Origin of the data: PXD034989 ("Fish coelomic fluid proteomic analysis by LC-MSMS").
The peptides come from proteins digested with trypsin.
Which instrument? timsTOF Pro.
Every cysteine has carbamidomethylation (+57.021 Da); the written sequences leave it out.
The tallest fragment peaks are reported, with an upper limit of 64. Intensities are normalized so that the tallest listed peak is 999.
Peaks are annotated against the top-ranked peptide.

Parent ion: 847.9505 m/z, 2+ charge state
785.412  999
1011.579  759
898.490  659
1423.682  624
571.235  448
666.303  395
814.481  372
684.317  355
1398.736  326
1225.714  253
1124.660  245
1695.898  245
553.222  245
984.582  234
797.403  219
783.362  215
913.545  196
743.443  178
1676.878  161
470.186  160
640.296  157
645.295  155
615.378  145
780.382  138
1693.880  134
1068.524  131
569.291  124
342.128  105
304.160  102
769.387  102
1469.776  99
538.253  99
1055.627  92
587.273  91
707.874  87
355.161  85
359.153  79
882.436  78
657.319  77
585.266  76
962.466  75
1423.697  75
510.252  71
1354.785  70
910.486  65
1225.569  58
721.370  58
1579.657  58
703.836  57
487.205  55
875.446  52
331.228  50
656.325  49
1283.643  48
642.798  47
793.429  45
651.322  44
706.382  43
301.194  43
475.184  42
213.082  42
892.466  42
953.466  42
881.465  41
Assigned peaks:
y2 +ER	304.16
y7	785.41
y8 +L	898.49
y9 +I	1011.58
y10 +I	1124.66
y11 +T	1225.71
b3 +DPE	342.13
b4 +Q	470.19
b5 +T	571.24
b6 +I	684.32
b7 +I	797.40
b8 +L	910.49
y8-NH3	881.47
b5-H2O	553.22
b6-H2O	666.30
b7-NH3	780.38
b8-H2O	892.47
a6	656.33
PEQ internal	355.16
EQT internal	359.15
PEQTI internal	569.29
Rank 1: DPEQTIILPVVADER - 99%
Chemical formula: C74H123N19O26
Explained intensity: 52%
Bonds covered: 7 of 14
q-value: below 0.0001